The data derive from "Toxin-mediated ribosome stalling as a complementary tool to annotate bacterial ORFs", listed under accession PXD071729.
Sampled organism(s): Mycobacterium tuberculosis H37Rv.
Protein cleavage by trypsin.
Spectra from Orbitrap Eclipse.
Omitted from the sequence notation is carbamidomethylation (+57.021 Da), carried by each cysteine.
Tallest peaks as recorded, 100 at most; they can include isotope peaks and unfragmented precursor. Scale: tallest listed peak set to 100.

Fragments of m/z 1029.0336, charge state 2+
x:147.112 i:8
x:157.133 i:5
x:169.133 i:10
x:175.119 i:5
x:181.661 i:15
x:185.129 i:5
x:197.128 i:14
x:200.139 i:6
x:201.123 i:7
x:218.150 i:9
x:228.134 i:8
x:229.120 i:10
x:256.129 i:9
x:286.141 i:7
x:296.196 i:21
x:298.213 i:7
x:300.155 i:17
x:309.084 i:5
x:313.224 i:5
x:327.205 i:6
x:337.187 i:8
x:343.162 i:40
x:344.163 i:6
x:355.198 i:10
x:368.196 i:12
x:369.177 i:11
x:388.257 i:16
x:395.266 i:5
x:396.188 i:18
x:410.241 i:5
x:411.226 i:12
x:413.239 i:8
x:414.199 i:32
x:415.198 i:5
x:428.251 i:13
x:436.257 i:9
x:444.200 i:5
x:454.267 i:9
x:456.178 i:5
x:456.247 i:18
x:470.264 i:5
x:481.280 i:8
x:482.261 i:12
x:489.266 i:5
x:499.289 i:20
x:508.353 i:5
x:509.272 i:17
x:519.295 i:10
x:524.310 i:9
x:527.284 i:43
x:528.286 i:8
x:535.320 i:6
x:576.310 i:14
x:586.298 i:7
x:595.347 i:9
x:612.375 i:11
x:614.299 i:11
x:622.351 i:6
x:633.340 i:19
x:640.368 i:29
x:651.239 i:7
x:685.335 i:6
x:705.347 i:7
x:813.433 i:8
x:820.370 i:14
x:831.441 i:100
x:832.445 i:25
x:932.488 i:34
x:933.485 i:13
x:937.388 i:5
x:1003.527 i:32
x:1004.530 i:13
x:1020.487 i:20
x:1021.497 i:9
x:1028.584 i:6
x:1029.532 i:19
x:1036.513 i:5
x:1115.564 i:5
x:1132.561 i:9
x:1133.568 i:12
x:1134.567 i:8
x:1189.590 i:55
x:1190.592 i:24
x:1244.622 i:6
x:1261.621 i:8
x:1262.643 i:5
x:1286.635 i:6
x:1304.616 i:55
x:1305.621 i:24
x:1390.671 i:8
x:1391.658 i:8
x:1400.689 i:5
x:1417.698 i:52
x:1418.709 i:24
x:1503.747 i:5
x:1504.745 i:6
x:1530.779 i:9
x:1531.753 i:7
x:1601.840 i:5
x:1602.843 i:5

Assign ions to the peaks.
y1+ +K (147.112), y2+ +A (218.150), y4+ +GI (388.257), y5+ +M (519.295), y7+ +GG (633.340), y9+ +PT (831.441), y10+ +T (932.488), y11+ +A (1003.527), y12+ +E (1132.561), y13+ +G (1189.590), y14+ +D (1304.616), y15+ +L (1417.698), y16+ +I (1530.779), y17+ +A (1601.840), b3+ +GGI (228.134), b4+ +D (343.162), b5+ +L (456.247), b6+ +A (527.284), b7+ +I (640.368), y2-NH3+ (201.123), y3-H2O+ (313.224), y9-H2O+ (813.433), y13-H2O++ (586.298), y15-NH3+ (1400.689), b6-H2O+ (509.272), b7-H2O+ (622.351), a3+ (200.139), a5+ (428.251), a6+ (499.289), a7+ (612.375), internal LA-CO (157.133), internal LA (185.129), internal ID (229.120), internal GID (286.141), internal LAI (298.213), internal DLA (300.155), internal IDLA (413.239), b4+ 13C (344.163), b6+ 13C (528.286), y9+ 13C (832.445), y10+ 13C (933.485), y11+ 13C (1004.530), y13+ 13C (1190.592), y14+ 13C (1305.621), y15+ 13C (1418.709), y17+ 13C (1602.843)

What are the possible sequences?
* GGIDLAILDGEATPTGGMGIAK - secure, 99%
Probable co-eluting peptide: SAPVVVLEQLSIDESDQVK, 2+, precursor 1028.54. Ions: b3+ (256.129), b4+ (355.198), b5+ (454.267), y4+ (489.266), y6+ (705.347), y7+ (820.370), y9+ (1020.487), y10+ (1133.568), y11+ (1261.621), y12+ (1390.671), y13+ (1503.747)